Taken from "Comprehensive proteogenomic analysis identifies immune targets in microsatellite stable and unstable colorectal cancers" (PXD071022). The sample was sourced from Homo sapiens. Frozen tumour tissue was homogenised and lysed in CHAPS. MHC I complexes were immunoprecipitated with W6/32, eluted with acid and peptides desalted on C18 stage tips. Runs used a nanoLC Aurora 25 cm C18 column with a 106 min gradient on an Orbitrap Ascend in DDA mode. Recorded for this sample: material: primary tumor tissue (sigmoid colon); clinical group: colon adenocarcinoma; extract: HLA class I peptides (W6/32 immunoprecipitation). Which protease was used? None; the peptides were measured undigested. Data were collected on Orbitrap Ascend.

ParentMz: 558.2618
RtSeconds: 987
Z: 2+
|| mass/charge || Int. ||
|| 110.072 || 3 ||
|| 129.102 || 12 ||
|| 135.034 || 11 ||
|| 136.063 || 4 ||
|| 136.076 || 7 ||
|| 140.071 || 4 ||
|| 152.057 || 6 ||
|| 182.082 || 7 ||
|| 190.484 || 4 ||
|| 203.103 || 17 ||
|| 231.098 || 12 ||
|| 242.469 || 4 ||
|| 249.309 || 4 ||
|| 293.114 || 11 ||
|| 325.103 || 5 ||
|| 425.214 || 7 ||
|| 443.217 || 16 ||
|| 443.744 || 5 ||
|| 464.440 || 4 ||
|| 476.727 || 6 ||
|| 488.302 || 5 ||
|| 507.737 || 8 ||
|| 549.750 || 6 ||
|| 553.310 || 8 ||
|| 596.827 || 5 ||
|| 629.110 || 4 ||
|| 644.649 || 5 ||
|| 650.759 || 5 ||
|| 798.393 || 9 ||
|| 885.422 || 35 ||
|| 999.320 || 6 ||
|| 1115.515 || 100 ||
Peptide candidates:
* TESNMKSRY - 0.99
Calculated monoisotopic mass: 1114.5077 Da | Bond coverage: 6 of 8 | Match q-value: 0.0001 | Source protein: Wee1-like protein kinase (WEE1, P30291) | Position in protein: 287-295 | Taxon: Homo sapiens | Precursor neutral mass: 1114.509 Da | Order not shown by the fragments: N4-M5, S7-R8
Fragment ions:
182.082  y1
425.214  y3
553.310  y4
798.393  y6
885.422  y7
443.217  y7++
507.737  y8++
231.098  b2
203.103  a2
549.750  p-NH3++
1115.515  p
136.076  imm. Y